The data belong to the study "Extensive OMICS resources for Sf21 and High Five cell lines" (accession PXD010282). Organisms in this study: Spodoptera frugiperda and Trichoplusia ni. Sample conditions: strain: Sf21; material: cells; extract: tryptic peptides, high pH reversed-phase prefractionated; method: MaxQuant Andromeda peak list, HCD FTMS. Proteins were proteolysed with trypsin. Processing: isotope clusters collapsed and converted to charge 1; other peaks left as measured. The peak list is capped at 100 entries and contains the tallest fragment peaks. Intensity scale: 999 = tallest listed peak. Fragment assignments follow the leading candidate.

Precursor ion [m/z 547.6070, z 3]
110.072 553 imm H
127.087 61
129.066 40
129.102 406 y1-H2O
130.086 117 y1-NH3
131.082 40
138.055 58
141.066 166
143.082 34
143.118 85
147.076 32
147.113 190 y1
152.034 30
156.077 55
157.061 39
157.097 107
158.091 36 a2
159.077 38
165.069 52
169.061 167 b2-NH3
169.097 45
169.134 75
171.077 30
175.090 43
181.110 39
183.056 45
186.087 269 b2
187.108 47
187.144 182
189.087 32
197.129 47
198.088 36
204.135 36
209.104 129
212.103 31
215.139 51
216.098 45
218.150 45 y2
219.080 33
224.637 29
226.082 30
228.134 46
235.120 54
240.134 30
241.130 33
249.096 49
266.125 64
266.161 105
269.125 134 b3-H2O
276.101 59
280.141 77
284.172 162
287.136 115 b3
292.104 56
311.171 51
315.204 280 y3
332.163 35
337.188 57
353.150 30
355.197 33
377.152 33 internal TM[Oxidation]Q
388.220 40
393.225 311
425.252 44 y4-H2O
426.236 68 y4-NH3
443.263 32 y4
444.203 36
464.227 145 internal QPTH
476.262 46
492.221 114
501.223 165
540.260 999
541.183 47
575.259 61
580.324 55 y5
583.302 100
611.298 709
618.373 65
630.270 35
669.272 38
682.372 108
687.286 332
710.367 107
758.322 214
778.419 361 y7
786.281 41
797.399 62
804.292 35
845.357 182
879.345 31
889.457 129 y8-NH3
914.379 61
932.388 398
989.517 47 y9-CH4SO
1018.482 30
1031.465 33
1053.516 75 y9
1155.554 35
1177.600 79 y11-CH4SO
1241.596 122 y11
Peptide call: ANTLSTM[Oxidation]QPTHQPAK (firm, 99%)
Mods: oxidation on M7; Calculated monoisotopic mass: 1639.7988 Da; Matched intensity: 33%; Cleavages seen: 10 of 14; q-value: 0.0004; Species: Spodoptera frugiperda; Measured neutral mass: 1639.799 Da; Residues the ladder does not order: A1-N2, S5-T6, M7-Q8, P9-T10